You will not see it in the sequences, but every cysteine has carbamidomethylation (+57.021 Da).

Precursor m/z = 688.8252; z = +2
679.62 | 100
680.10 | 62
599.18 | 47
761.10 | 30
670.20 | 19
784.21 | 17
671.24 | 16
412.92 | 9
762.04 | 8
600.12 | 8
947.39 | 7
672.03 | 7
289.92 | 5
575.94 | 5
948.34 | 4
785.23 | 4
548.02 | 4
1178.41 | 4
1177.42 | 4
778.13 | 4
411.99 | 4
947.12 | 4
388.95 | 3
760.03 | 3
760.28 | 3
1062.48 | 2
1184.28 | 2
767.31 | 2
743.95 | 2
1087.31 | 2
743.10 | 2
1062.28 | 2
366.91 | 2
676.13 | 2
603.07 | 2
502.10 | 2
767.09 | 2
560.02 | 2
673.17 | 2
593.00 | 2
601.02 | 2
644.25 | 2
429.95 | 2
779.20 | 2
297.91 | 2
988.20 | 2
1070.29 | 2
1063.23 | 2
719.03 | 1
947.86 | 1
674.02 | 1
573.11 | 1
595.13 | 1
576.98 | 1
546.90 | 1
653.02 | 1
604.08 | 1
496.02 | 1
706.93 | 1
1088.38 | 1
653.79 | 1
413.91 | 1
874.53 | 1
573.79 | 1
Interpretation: QADDYNAPLVDR (almost certain)
Precursor mass error: -0.7 ppm | Matched intensity: 66% | Neutral mass: 1375.636 Da | Stretches of unproven order: Q1-A2, P8-L9, D11-R12
Annotation: precursor-H2O^2 679.62; y_5 599.18; b_7-NH3 761.10; y_6 670.20; y_7 784.21; b_4-NH3 412.92; b_7-NH3+i 762.04; y_5+i 600.12; y_8 947.39; y_2 289.92; b_5-NH3 575.94; y_7+i 785.23; y_10 1177.42; b_7 778.13; b_4-H2O 411.99; y_3 388.95; b_7-H2O 760.03; y_9 1062.48; b_11-H2O 1184.28; y_7-NH3 767.31; b_10 1087.31; b_7+i 779.20; b_5-NH3+i 576.98; b_10+i 1088.38; b_4-NH3+i 413.91

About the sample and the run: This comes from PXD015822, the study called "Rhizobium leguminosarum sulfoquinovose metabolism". This sample is of Rhizobium cf. leguminosarum origin. Recorded for this sample: material: whole cell lysate; treatment: sulfoquinovose. Cleavage enzyme: trypsin. Which instrument and fragmentation? LTQ Orbitrap Elite and CID. Fragment masses are of low resolution, good to about 0.5 m/z.